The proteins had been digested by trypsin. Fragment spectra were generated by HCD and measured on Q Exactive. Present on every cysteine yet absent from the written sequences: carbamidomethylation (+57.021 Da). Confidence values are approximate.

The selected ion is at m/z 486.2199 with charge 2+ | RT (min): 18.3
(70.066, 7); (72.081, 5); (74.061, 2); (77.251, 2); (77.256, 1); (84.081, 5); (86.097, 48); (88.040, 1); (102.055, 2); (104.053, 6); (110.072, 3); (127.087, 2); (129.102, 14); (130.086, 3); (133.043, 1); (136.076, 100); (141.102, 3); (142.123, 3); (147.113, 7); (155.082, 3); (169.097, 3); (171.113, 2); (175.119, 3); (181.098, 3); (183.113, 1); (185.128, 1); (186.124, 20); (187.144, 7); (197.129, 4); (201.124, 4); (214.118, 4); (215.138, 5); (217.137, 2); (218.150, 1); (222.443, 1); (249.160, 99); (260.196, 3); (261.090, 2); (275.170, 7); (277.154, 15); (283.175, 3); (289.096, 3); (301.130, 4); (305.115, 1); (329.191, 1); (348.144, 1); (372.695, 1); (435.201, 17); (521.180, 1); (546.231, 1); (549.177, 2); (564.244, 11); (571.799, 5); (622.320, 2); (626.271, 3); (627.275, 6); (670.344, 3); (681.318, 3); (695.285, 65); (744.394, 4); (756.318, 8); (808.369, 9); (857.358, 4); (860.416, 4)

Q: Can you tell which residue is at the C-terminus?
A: The residue is lysine (K).

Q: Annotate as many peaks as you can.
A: 147.11 = y1 +K; 218.15 = y2 +A; 275.17 = y3 +G; 435.20 = y4 +C; 564.24 = y5 +E; 695.29 = y6 +M; 348.14 = y6²⁺; 808.37 = y7 +I; 277.15 = b2 +YI; 129.10 = y1-H2O; 130.09 = y1-NH3; 201.12 = y2-NH3; 546.23 = y5-H2O; 249.16 = a2; 261.09 = int(ME); 289.10 = int(CGA); 84.08 = imm. K-NH3; 86.10 = imm. L/I; 102.06 = imm. E; 104.05 = imm. M; 133.04 = imm. C(cam); 136.08 = imm. Y

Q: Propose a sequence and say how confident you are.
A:
- YIMECGAK - secure, 99%

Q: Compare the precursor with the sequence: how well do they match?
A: The error is 0.0 ppm, given a calculated m/z of 486.2199.

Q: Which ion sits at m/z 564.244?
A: The ion observed at m/z 564.244 is y5. It represents the last 5 residues (ECGAK), charge 1+.

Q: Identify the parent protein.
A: 40S ribosomal protein S3 (PSYICH_LOCUS3492, A0A9P0G4L9), residues 125 to 132.

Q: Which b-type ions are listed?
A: b2.